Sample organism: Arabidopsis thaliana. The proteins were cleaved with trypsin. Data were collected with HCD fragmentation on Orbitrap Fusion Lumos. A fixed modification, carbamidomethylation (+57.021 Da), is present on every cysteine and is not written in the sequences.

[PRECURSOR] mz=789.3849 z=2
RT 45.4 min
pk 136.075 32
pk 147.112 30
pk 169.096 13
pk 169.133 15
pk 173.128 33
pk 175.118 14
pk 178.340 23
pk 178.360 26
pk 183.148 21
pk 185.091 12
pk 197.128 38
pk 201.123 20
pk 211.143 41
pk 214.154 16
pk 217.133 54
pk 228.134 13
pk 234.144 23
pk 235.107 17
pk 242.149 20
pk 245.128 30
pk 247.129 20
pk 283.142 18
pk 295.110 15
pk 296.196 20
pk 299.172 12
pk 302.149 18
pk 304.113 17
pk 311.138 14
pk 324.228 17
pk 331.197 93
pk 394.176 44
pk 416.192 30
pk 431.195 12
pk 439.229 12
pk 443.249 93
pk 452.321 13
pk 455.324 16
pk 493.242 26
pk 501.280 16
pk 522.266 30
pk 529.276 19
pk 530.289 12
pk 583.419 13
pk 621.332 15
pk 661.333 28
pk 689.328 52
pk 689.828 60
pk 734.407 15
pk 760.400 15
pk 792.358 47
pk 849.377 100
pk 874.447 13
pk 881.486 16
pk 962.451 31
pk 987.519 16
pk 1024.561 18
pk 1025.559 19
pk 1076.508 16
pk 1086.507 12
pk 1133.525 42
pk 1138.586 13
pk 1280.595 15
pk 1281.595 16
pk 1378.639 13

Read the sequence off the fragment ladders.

Precursor at m/z 789.3849 and 2+, hence neutral mass 1576.755 Da.

Take water plus a proton (19.018) as the start and read the y series from the C-terminus:
y1 147.112: +128.094 = K
y2 234.144: +87.032 = S
y3 394.176: +160.032 = C(+57.02)
y4 493.242: +99.066 = V
y? 792.358: +299.116 = a gap (residues unknown)
y? 849.377: +57.019 = G
y? 962.451: +113.074 = L/I
y? 1076.508: +114.057 = N
y? 1133.525: +57.017 = G
y? 1280.595: +147.070 = F
The gap from the last y ion to the whole peptide (MH+) is 297.17, which corresponds to a gap (residues unknown)

Sequence with mass gaps: [297.17 Da]FGNLG[299.116 Da]VCSK. Leu and Ile weigh the same, so both are written L.

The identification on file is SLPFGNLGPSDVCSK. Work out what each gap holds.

The gap of 297.17 is SLP, calculated 297.169.
The gap of 299.116 is PSD, calculated 299.112.
Whole peptide: calculated 1576.756 Da, measured 1576.755.

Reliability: 0.99
Annotated peaks:
| m/z | ion |
|---|---|
| 147.112 | y(1) |
| 173.128 | a(2) |
| 201.123 | b(2) |
| 234.144 | y(2) |
| 302.149 | internal-PFG |
| 394.176 | y(3) |
| 416.192 | y(8)-H2O^2 |
| 493.242 | y(4) |
| 529.276 | internal-PFGNL |
| 689.328 | y(13)^2 |
| 689.828 | y(13)^2+i |
| 792.358 | y(7) |
| 849.377 | y(8) |
| 962.451 | y(9) |
| 1076.508 | y(10) |
| 1133.525 | y(11) |
| 1280.595 | y(12) |
| 1281.595 | y(12)+i |